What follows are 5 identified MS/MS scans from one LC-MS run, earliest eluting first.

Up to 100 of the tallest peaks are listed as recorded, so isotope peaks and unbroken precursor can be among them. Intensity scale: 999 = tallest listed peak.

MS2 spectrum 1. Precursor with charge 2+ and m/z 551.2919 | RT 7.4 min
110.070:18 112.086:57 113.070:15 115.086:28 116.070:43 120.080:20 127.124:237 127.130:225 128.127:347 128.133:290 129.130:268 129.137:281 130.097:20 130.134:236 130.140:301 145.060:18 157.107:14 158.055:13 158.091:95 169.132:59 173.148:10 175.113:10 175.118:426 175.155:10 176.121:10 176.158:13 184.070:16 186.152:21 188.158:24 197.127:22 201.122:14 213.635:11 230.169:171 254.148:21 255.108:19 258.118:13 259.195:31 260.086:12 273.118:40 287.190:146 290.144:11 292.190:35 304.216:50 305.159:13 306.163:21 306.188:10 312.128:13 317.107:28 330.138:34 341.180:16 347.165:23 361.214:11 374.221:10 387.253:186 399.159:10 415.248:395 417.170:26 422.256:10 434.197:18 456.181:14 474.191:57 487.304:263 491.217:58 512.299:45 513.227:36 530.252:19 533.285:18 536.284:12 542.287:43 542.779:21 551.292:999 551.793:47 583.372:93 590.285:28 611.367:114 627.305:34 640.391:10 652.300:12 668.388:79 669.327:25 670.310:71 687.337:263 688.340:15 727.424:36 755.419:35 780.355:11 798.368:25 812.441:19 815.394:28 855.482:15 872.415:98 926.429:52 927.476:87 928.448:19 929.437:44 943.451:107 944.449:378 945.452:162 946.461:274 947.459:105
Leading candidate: [TMT6plex]-GQPVGSGDR, 0.99
Calculated mass: 1100.5777 Da
Precursor mass error: -7.7 ppm
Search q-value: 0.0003
Stretches of unproven order: none
Fragment ions:
| m/z | ion |
|---|---|
| 112.09 | imm R-NH3 |
| 127.12 | reporter ion |
| 127.13 | reporter ion |
| 128.13 | reporter ion |
| 128.13 | reporter ion |
| 129.13 | reporter ion |
| 129.14 | reporter ion |
| 130.13 | reporter ion |
| 130.14 | reporter ion |
| 145.06 | internal GS |
| 157.11 | y1-H2O |
| 158.09 | y1-NH3 |
| 169.13 | internal PV-CO |
| 175.12 | y1 |
| 176.12 | y1 M+1 |
| 197.13 | internal PV |
| 230.17 | whole tag |
| 254.15 | internal PVG |
| 259.20 | a1 |
| 260.09 | internal SGD |
| 273.12 | y2-NH3 |
| 287.19 | b1 |
| 290.14 | y2 |
| 317.11 | internal GSGD |
| 330.14 | y3-NH3 |
| 341.18 | internal PVGS |
| 347.17 | y3 |
| 387.25 | a2 |
| 415.25 | b2 |
| 417.17 | y4-NH3 |
| 434.20 | y4 |
| 474.19 | y5-NH3 |
| 491.22 | y5 |
| 512.30 | b3 |
| 513.23 | internal PVGSGD |
| 542.29 | p-H2O 2+ |
| 542.78 | p-NH3 2+ |
| 551.29 | p 2+ |
| 551.79 | p 2+ M+1 |
| 583.37 | a4 |
| 590.29 | y6 |
| 611.37 | b4 |
| 640.39 | a5 |
| 668.39 | b5 |
| 669.33 | y7-H2O |
| 670.31 | y7-NH3 |
| 687.34 | y7 |
| 688.34 | y7 M+1 |
| 727.42 | a6 |
| 755.42 | b6 |
| 798.37 | y8-NH3 |
| 812.44 | b7 |
| 815.39 | y8 |

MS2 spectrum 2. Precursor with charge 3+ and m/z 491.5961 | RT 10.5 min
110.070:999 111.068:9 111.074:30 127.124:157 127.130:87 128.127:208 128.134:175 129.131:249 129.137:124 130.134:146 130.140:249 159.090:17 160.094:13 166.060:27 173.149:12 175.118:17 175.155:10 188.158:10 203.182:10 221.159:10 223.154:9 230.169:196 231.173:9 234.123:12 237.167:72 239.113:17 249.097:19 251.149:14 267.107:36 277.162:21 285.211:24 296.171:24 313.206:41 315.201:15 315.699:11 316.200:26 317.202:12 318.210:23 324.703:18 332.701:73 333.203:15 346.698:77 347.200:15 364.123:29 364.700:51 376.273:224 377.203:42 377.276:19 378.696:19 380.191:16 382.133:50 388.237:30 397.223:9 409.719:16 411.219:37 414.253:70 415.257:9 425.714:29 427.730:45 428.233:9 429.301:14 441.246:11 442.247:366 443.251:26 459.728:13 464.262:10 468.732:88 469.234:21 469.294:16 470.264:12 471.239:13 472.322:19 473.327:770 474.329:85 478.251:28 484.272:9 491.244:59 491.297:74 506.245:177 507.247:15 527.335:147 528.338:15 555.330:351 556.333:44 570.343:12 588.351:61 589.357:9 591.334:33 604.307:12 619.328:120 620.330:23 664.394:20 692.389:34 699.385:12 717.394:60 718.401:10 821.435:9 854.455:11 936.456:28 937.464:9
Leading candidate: [TMT6plex]-M[Oxidation]EIHEDPK[TMT6plex], 0.99
Calculated mass: 1471.7747 Da
Precursor mass error: -5.6 ppm
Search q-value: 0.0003
Stretches of unproven order: none
Fragment ions:
| m/z | ion |
|---|---|
| 110.07 | imm H |
| 111.07 | imm H M+1 |
| 127.12 | reporter ion |
| 127.13 | reporter ion |
| 128.13 | reporter ion |
| 128.13 | reporter ion |
| 129.13 | reporter ion |
| 129.14 | reporter ion |
| 130.13 | reporter ion |
| 130.14 | reporter ion |
| 223.15 | internal IH-CO |
| 230.17 | whole tag |
| 231.17 | whole tag M+1 |
| 237.17 | y2 2+ |
| 239.11 | internal HE-CO |
| 249.10 | internal HE-H2O |
| 251.15 | internal IH |
| 267.11 | internal HE |
| 364.12 | internal HED-H2O |
| 376.27 | y1 |
| 377.20 | b1 |
| 377.28 | y1 M+1 |
| 378.70 | b4 2+ |
| 380.19 | internal EIH |
| 382.13 | internal HED |
| 427.73 | y5 2+ |
| 428.23 | y5 2+ M+1 |
| 442.25 | b2-CH4SO |
| 443.25 | b2-CH4SO M+1 |
| 470.26 | p-CH4SO 3+ |
| 473.33 | y2 |
| 474.33 | y2 M+1 |
| 478.25 | a2 |
| 484.27 | y6 2+ |
| 506.25 | b2 |
| 507.25 | b2 M+1 |
| 555.33 | b3-CH4SO |
| 556.33 | b3-CH4SO M+1 |
| 570.34 | y3-H2O |
| 588.35 | y3 |
| 589.36 | y3 M+1 |
| 591.33 | a3 |
| 619.33 | b3 |
| 620.33 | b3 M+1 |
| 692.39 | b4-CH4SO |
| 699.39 | y4-H2O |
| 717.39 | y4 |
| 718.40 | y4 M+1 |
| 821.44 | b5-CH4SO |
| 854.46 | y5 |
| 936.46 | b6-CH4SO |
| 937.46 | b6-CH4SO M+1 |

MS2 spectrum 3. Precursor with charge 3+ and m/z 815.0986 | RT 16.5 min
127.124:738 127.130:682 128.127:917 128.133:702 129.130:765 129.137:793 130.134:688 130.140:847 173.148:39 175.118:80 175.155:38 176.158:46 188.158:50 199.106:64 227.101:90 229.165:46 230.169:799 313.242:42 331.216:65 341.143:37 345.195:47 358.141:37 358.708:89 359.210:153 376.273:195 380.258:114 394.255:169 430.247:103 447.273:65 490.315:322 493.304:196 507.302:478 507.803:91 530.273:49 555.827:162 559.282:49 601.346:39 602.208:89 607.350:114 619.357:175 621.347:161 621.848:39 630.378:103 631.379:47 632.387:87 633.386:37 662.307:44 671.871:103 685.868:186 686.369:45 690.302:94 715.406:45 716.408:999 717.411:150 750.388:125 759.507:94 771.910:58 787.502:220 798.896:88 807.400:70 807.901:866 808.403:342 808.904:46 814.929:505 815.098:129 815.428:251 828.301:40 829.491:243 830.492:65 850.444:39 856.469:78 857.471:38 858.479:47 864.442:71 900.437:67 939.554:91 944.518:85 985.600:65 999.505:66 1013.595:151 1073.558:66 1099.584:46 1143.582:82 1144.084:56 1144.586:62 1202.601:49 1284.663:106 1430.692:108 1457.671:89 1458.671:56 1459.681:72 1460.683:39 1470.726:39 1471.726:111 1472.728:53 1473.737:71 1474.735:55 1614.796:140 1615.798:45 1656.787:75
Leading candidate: [TMT6plex]-EAK[TMT6plex]PEPMEEDLPENK[TMT6plex], 0.99
Calculated mass: 2442.2921 Da
Precursor mass error: -7.4 ppm
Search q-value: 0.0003
Stretches of unproven order: P4-E5
Fragment ions:
| m/z | ion |
|---|---|
| 127.12 | reporter ion |
| 127.13 | reporter ion |
| 128.13 | reporter ion |
| 128.13 | reporter ion |
| 129.13 | reporter ion |
| 129.14 | reporter ion |
| 130.13 | reporter ion |
| 130.14 | reporter ion |
| 199.11 | internal PE-CO |
| 227.10 | internal PE |
| 230.17 | whole tag |
| 331.22 | a1 |
| 341.14 | internal PEN |
| 358.14 | internal EPM |
| 358.71 | y4 2+ |
| 359.21 | b1 |
| 376.27 | y1 |
| 394.26 | b3 2+ |
| 430.25 | b2 |
| 490.32 | y2 |
| 507.30 | b5 2+ |
| 507.80 | b5 2+ M+1 |
| 555.83 | b6 2+ |
| 601.35 | y3-H2O |
| 602.21 | internal PMEED |
| 619.36 | y3 |
| 621.35 | b7 2+ |
| 621.85 | b7 2+ M+1 |
| 685.87 | b8 2+ |
| 686.37 | b8 2+ M+1 |
| 716.41 | y4 |
| 717.41 | y4 M+1 |
| 750.39 | b9 2+ |
| 759.51 | a3 |
| 787.50 | b3 |
| 798.90 | b10-H2O 2+ |
| 807.90 | b10 2+ |
| 808.40 | b10 2+ M+1 |
| 808.90 | b10 2+ M+2 |
| 815.10 | p 3+ |
| 815.43 | p 3+ M+1 |
| 829.49 | y5 |
| 830.49 | y5 M+1 |
| 864.44 | b11 2+ |
| 944.52 | y6 |
| 985.60 | a5 |
| 1013.60 | b5 |
| 1073.56 | y7 |
| 1202.60 | y8 |
| 1430.69 | y10 |
| 1614.80 | b10 |
| 1615.80 | b10 M+1 |
| 1656.79 | y12 |

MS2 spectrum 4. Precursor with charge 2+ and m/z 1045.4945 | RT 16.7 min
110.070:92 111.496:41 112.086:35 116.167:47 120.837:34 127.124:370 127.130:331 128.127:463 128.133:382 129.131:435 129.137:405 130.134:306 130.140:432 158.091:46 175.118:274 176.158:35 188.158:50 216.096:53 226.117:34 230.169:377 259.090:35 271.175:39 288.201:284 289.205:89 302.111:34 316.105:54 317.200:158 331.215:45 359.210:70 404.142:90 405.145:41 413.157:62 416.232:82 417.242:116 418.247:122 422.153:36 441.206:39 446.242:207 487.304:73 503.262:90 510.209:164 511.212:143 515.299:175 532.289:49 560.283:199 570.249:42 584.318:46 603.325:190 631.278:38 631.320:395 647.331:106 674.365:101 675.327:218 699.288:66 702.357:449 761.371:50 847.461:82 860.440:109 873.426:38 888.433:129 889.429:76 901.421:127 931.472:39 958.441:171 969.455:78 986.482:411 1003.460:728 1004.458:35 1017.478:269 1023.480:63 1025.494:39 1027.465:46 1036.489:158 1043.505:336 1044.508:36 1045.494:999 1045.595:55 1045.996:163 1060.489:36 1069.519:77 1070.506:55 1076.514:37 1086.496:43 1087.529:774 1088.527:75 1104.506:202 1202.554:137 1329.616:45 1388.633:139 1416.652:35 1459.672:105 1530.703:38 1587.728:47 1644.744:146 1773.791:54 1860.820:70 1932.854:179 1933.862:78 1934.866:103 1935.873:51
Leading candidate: [TMT6plex]-SEGGAAWDTPGASQEELR, 0.99
Calculated mass: 2088.9915 Da
Precursor mass error: -8.2 ppm
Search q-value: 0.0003
Stretches of unproven order: P10-A12, Q14-E15
Fragment ions:
| m/z | ion |
|---|---|
| 112.09 | imm R-NH3 |
| 127.12 | reporter ion |
| 127.13 | reporter ion |
| 128.13 | reporter ion |
| 128.13 | reporter ion |
| 129.13 | reporter ion |
| 129.14 | reporter ion |
| 130.13 | reporter ion |
| 130.14 | reporter ion |
| 158.09 | y1-NH3 |
| 175.12 | y1 |
| 216.10 | internal SQ |
| 226.12 | internal PGA |
| 230.17 | whole tag |
| 259.09 | internal EE |
| 271.18 | y2-NH3 |
| 288.20 | y2 |
| 289.21 | y2 M+1 |
| 302.11 | internal WD |
| 317.20 | b1 |
| 417.24 | y3 |
| 418.25 | a2 |
| 441.21 | internal PGASQ |
| 446.24 | b2 |
| 503.26 | b3 |
| 532.29 | a4 |
| 560.28 | b4 |
| 570.25 | internal PGASQE |
| 603.33 | a5 |
| 631.32 | b5 |
| 674.37 | a6 |
| 702.36 | b6 |
| 761.37 | y6 |
| 860.44 | a7 |
| 888.43 | b7 |
| 889.43 | b7 M+1 |
| 969.46 | y9-NH3 |
| 986.48 | y9 |
| 1003.46 | b8 |
| 1004.46 | b8 M+1 |
| 1036.49 | p-H2O 2+ |
| 1045.49 | p 2+ |
| 1046.00 | p 2+ M+1 |
| 1069.52 | y10-H2O |
| 1070.51 | y10-NH3 |
| 1076.51 | a9 |
| 1086.50 | b9-H2O |
| 1087.53 | y10 |
| 1088.53 | y10 M+1 |
| 1104.51 | b9 |
| 1202.55 | y11 |
| 1329.62 | b12 |
| 1388.63 | y12 |
| 1416.65 | b13 |
| 1459.67 | y13 |
| 1530.70 | y14 |
| 1587.73 | y15 |
| 1644.74 | y16 |
| 1773.79 | y17 |

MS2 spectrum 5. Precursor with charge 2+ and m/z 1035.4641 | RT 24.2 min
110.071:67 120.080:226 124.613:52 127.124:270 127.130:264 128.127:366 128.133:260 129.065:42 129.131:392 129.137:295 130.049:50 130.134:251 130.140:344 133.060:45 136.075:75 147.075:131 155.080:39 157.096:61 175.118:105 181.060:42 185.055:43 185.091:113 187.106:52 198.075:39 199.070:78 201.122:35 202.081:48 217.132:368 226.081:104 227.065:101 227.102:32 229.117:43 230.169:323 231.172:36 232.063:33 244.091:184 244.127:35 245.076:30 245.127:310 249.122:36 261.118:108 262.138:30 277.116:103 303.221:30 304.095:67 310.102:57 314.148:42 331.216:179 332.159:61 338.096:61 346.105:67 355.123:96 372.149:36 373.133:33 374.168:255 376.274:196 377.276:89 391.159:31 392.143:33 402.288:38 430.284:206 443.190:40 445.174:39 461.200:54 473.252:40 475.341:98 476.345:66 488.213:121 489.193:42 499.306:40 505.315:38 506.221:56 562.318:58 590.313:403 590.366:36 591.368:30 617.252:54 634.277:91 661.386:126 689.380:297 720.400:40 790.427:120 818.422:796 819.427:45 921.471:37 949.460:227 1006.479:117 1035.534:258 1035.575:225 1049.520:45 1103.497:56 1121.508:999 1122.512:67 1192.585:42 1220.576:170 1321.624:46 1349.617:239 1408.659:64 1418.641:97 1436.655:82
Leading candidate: [TMT6plex]-TVC[Carbamidomethyl]VEMGDVESPFENQ, 0.99
Calculated mass: 2068.9284 Da
Precursor mass error: -7.1 ppm
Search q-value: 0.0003
Stretches of unproven order: P12-E14
Fragment ions:
| m/z | ion |
|---|---|
| 120.08 | imm F |
| 127.12 | reporter ion |
| 127.13 | reporter ion |
| 128.13 | reporter ion |
| 128.13 | reporter ion |
| 129.07 | y1-H2O |
| 129.13 | reporter ion |
| 129.14 | reporter ion |
| 130.13 | reporter ion |
| 130.14 | reporter ion |
| 147.08 | y1 |
| 157.10 | internal SP-CO |
| 185.09 | internal SP |
| 201.12 | internal VE-CO |
| 217.13 | internal PF-CO |
| 229.12 | internal VE |
| 230.17 | whole tag |
| 231.17 | whole tag M+1 |
| 244.09 | y2-NH3 |
| 245.13 | internal PF |
| 249.12 | internal FE-CO |
| 261.12 | y2 |
| 277.12 | internal FE |
| 303.22 | a1 |
| 304.10 | internal MGD |
| 314.15 | internal SPF-H2O |
| 331.22 | b1 |
| 332.16 | internal SPF |
| 372.15 | y3-H2O |
| 373.13 | y3-NH3 |
| 374.17 | internal PFE |
| 391.16 | internal FEN |
| 402.29 | a2 |
| 430.28 | b2 |
| 461.20 | internal ESPF |
| 488.21 | internal VC[Carbamidomethyl]VE |
| 562.32 | a3 |
| 590.31 | b3 |
| 617.25 | y5-NH3 |
| 634.28 | y5 |
| 661.39 | a4 |
| 689.38 | b4 |
| 790.43 | a5 |
| 818.42 | b5 |
| 819.43 | b5 M+1 |
| 921.47 | a6 |
| 949.46 | b6 |
| 1006.48 | b7 |
| 1103.50 | b8-H2O |
| 1121.51 | b8 |
| 1122.51 | b8 M+1 |
| 1192.59 | a9 |
| 1220.58 | b9 |
| 1321.62 | a10 |
| 1349.62 | b10 |
| 1408.66 | a11 |
| 1418.64 | b11-H2O |
| 1436.66 | b11 |

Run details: enzyme=trypsin. Dissociation method: HCD.